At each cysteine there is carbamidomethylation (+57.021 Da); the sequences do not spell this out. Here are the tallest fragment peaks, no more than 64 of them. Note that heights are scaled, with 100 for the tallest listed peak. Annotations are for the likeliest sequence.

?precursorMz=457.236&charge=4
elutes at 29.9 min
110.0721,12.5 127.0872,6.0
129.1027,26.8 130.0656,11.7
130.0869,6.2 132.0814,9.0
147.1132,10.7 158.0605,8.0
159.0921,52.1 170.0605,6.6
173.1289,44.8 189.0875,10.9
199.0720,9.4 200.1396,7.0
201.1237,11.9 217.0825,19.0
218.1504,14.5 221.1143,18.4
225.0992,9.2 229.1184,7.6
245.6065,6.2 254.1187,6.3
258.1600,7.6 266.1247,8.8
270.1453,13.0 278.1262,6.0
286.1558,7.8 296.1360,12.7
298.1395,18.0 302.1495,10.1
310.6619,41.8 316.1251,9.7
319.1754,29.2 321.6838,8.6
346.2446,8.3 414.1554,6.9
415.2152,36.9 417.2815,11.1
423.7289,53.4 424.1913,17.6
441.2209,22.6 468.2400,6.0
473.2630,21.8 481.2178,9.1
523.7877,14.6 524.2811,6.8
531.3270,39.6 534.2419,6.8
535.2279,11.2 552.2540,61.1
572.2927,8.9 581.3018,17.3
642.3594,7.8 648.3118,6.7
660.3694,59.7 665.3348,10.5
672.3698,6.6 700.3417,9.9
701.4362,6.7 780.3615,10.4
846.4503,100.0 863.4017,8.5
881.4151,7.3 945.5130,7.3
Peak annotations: 110.0721 immonium H, 129.1027 y1-H2O, 130.0869 y1-NH3, 147.1132 y1, 159.0921 immonium W, 189.0875 DT-CO internal, 199.0720 DT-H2O internal, 200.1396 y2-H2O, 201.1237 y2-NH3, 217.0825 DT internal, 218.1504 y2, 225.0992 SH internal, 229.1184 LD internal, 258.1600 VW-CO internal, 266.1247 HQ internal, 278.1262 b3-H2O, 286.1558 VW internal, 296.1360 b3, 321.6838 y6-H2O 2+, 346.2446 y3, 415.2152 y7-NH3 2+, 417.2815 y4, 423.7289 y7 2+, 424.1913 b4, 473.2630 y8 2+, 481.2178 SHQQ internal, 523.7877 y9 2+, 531.3270 y5, 534.2419 b5-H2O, 535.2279 b5-NH3, 552.2540 b5, 572.2927 y10-H2O 2+, 581.3018 y10 2+, 642.3594 y6-H2O, 648.3118 b11 2+, 660.3694 y6, 665.3348 b6, 780.3615 b7, 846.4503 y7, 863.4017 b8-H2O, 881.4151 b8, 945.5130 y8
Top candidate: ASHQQLDTVWENAKAK (near certain, 99%)
Elemental formula: C79H124N24O26
Protein: Ecto-ADP-ribosyltransferase 3 (ART3, Q13508)
Position in protein: 61-76
Species: Homo sapiens

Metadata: The sample comes from Homo sapiens. Proteolytic enzyme: trypsin. Acquired with HCD fragmentation.